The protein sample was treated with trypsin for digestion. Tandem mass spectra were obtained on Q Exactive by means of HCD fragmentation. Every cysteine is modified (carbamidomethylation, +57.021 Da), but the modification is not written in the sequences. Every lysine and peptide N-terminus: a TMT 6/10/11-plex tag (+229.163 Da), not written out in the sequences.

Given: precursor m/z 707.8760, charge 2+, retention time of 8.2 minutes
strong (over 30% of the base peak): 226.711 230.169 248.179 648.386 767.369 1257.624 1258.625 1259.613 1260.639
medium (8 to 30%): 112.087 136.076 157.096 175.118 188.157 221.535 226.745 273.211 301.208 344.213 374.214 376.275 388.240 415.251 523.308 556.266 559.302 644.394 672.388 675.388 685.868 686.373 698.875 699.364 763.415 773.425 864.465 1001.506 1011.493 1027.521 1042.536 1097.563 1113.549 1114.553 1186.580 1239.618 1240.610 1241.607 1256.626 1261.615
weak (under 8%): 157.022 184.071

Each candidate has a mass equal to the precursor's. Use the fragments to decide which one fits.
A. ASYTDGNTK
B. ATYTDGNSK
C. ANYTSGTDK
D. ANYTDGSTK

A

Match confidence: good
Peak identities: imm Y at 136.076, cleaved tag at 230.169, a1 at 273.211, b1 at 301.208, y1 at 376.275, b2 at 388.240, a3 at 523.308, y4 at 648.386, parent-H2O++ at 698.875, parent-NH3++ at 699.364, y5 at 763.415, b5 at 767.369, y6 at 864.465, y7 at 1027.521, y8 at 1114.553
Probably mixed in: NASGLTGPDAQR (2+, m/z 708.37): y1 at 175.118, y3 at 374.214, b2 at 415.251, b4 at 559.302, b5 at 672.388, b6 at 773.425, y10 at 1001.506, b9 at 1042.536